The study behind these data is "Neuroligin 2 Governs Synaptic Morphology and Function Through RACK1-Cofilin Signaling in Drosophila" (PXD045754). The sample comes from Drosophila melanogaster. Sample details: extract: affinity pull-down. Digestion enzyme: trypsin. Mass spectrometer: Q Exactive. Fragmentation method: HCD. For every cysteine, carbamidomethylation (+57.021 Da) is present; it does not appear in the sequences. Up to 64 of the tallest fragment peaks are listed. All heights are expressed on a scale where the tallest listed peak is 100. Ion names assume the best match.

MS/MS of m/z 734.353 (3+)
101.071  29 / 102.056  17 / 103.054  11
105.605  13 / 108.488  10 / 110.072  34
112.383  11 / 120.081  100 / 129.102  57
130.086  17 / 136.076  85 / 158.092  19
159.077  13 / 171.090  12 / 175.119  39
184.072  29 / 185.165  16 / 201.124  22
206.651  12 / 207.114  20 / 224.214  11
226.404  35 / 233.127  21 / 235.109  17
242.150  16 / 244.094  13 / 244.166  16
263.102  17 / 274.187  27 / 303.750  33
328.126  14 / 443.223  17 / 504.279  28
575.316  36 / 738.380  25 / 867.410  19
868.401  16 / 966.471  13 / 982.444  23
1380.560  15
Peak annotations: 175.119 is y1; 274.187 is y2; 504.279 is y4; 575.316 is y5; 738.380 is y6; 867.410 is y7; 982.444 is y8; 242.150 is b2; 443.223 is b4; 158.092 is y1-NH3; 201.124 is LS internal; 207.114 is SF-CO internal; 235.109 is SF internal; 244.094 is QD internal; 263.102 is FD internal; 101.071 is imm(Q); 102.056 is imm(E); 120.081 is imm(F); 136.076 is imm(Y)
Sequence: LQNSVQDLSSFDEYATEVR, 0.99
Monoisotopic mass: 2200.0284 Da; Share of listed intensity explained: 58%; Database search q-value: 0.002; Protein match: V-type proton ATPase subunit H (VhaSFD, Q9V3J1); Location: 321-339; Species: Drosophila melanogaster; Measured neutral mass: 2200.037 Da; Order not shown by the fragments: L1-Q2, N3-S4, V5-F11, T16-E17